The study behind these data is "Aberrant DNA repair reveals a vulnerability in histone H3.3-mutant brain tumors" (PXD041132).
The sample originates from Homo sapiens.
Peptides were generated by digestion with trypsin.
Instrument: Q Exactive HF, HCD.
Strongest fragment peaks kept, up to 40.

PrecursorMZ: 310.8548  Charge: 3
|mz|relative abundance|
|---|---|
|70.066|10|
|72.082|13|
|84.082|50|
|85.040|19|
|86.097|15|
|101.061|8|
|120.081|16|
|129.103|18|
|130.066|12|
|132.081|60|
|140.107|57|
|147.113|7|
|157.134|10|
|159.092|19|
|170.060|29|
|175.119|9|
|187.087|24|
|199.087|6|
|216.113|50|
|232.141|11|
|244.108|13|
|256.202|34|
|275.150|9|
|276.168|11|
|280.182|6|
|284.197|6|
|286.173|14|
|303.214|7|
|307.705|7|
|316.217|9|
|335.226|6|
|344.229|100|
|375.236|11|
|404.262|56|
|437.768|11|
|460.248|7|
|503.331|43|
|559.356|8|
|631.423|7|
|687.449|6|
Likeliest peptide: GWK(+56.03)VTRK
Reliability: 0.90
Mass error: -2.3 ppm
Annotation:
- 72.082: imm(V)
- 84.082: imm(K-NH3)
- 129.103: y1-H2O
- 147.113: y1
- 159.092: imm(W)
- 216.113: a2
- 244.108: b2
- 303.214: y2
- 335.226: y5-H2O++
- 344.229: y5++
- 404.262: y3
- 503.331: y4
- 687.449: y5